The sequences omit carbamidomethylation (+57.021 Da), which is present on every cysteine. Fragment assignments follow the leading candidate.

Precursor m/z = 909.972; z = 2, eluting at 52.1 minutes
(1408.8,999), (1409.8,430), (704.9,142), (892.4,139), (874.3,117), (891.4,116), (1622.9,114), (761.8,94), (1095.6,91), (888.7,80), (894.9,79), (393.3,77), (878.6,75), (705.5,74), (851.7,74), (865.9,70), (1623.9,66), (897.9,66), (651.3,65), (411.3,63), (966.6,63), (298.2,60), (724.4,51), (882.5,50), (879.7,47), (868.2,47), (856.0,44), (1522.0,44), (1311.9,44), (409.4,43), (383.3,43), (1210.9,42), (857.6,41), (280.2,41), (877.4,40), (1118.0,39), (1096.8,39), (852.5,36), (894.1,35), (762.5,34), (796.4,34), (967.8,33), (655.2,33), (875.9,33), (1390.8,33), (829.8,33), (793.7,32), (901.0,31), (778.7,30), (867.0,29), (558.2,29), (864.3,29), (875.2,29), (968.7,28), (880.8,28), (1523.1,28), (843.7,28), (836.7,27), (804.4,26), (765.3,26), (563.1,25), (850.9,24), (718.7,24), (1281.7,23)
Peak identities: 280.2 = b3-18 | 298.2 = b3 | 383.3 = a4 | 393.3 = b4-18 | 409.4 = y3 | 411.3 = b4 | 651.3 = y5 | 704.9 = y12^2 | 724.4 = b7 | 761.8 = y13^2 | 901.0 = precursor-18^2 | 966.6 = y8 | 1095.6 = y9 | 1096.8 = y9+i | 1281.7 = b12 | 1408.8 = y12 | 1409.8 = y12+i | 1622.9 = y14 | 1623.9 = y14+i
Call: PVTLPTDEDSILEYVK - 99%
PTMs: none
Calculated monoisotopic mass: 1817.9299 Da
Intensity explained: 55%
From protein: Threonine synthase (thrC, P04990)
Protein's organism: Bacillus subtilis
Residues the ladder does not order: P1-V2, P5-D7, D9-I11, Y14-K16

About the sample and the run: Taxonomy: Bacillus subtilis subsp. subtilis str. 168. Sample details: strain: 168 trp+; material: cells (intracellular proteins); extract: Lys-C digest; method: LTQ Orbitrap Elite, CID. MS2 fragmentation method: CID. Fragment m/z values are accurate only to about 0.5.